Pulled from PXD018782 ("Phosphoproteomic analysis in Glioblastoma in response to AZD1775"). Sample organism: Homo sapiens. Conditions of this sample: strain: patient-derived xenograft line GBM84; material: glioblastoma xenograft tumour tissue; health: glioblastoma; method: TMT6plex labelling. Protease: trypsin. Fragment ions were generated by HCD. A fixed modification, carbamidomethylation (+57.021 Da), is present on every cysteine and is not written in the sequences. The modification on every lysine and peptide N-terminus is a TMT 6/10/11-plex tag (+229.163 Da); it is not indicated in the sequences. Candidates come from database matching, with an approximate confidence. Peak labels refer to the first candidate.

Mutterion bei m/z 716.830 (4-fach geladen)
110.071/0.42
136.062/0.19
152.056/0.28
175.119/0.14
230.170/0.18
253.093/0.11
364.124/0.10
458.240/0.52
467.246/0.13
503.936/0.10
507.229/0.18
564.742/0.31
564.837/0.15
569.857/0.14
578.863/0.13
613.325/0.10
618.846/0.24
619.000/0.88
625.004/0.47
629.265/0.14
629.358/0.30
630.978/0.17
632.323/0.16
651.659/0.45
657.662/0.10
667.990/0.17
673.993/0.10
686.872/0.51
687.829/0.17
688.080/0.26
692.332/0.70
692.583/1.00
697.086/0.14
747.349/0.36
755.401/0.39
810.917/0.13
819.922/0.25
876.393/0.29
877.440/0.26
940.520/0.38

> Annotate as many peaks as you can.
692.583 = p-H3PO4++++ M+1; 692.332 = p-H3PO4++++; 686.872 = y11++; 110.071 = immonium H; 755.401 = y12++; 747.349 = b5-H3PO4+; 564.742 = b8-H3PO4++; 629.358 = y10++; 876.393 = b6-H3PO4+; 877.440 = y14++; 819.922 = y13++; 230.170 = cleaved tag; 507.229 = b7-H3PO4++; 630.978 = y15+++; 632.323 = b4-H3PO4+; 564.837 = y9++; 175.119 = y1+; 629.265 = b9-H3PO4++; 810.917 = y13-H2O++; 253.093 = internal-HD; 503.936 = y12+++; 673.993 = y16+++

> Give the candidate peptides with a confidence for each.
1) FAS(ph)DDEHDEHDENGATGPVKR, probability 0.99

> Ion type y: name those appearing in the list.
y1, y9, y10, y11, y12, y13, y14, y15 and y16.